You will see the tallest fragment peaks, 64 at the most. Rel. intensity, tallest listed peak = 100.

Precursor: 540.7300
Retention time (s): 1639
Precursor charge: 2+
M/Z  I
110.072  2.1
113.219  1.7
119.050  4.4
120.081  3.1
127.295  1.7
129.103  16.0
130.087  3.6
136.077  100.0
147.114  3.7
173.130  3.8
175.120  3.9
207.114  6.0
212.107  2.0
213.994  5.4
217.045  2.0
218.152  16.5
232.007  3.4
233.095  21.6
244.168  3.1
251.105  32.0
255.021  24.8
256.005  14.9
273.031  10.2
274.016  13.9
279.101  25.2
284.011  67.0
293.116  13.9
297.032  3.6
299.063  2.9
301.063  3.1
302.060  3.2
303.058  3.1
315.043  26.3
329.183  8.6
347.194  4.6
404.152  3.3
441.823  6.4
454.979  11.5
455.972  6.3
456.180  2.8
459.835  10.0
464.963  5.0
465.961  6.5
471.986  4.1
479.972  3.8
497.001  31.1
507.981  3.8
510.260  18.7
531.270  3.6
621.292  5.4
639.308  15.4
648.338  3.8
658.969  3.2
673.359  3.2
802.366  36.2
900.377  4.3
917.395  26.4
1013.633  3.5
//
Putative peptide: YDYEYEAK (90%)
Modifications: none
Intensity explained: 49%
Source protein: Rho GTPase-activating protein 12 (ARHGAP12, Q8IWW6)
Organism: Homo sapiens
Observed mass: 1079.445 Da
Labelled peaks: 129.103 (y1-H2O); 130.087 (y1-NH3); 136.077 (Y immonium); 147.114 (y1); 218.152 (y2); 251.105 (a2); 279.101 (b2); 293.116 (internal YE); 329.183 (y3-H2O); 347.194 (y3); 456.180 (internal YEY); 510.260 (y4); 621.292 (y5-H2O); 639.308 (y5); 802.366 (y6); 900.377 (y7-NH3); 917.395 (y7)

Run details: Species: Homo sapiens. The data were collected using HCD fragmentation.